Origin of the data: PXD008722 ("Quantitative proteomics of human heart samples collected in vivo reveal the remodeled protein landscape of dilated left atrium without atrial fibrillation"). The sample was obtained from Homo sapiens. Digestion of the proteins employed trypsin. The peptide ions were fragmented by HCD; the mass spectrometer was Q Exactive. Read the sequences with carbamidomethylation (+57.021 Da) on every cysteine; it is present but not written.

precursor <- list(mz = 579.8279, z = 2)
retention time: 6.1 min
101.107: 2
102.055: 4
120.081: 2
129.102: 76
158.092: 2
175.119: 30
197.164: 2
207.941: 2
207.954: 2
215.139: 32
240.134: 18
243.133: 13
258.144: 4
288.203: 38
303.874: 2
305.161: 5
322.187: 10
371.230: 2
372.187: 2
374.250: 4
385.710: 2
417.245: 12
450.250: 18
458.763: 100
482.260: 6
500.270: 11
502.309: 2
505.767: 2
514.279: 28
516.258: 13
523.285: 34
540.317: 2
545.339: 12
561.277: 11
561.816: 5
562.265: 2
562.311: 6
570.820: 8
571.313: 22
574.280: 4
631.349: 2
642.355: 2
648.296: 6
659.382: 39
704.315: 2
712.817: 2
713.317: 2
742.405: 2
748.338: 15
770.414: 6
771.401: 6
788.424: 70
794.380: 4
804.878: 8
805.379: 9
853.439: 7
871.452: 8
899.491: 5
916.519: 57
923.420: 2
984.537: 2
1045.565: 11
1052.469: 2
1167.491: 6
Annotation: y7(2+) (458.76), y6 (788.42), y7 (916.52), y5 (659.38), y2 (288.20), y8(2+) (523.29), a2 (215.14), y1 (175.12), y8-H2O(2+) (514.28), p-NH3(2+) (571.31), internal-EK-H2O (240.13), y7-NH3(2+) (450.25), b2 (243.13), y4 (545.34), y3 (417.25), y8 (1045.57), b4 (500.27), p-H2O(2+) (570.82), b7 (871.45), b7-H2O (853.44), y6-H2O (770.41), b4-H2O (482.26), y6-NH3 (771.40), y7-NH3 (899.49), imm. E (102.06), internal-EK (258.14), y1-NH3 (158.09), b8 (984.54), internal-KEN (372.19), b3 (371.23), y6-H2O(2+) (385.71), y5-NH3 (642.36), imm. K (101.11), b6 (742.41)
Suggested sequence: LEKENKELR, firm
Mods: none
Theoretical neutral mass: 1157.6404 Da
Precursor error: +0.7 ppm
Bonds covered: 8 of 8
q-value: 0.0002
Observed mass: 1157.641 Da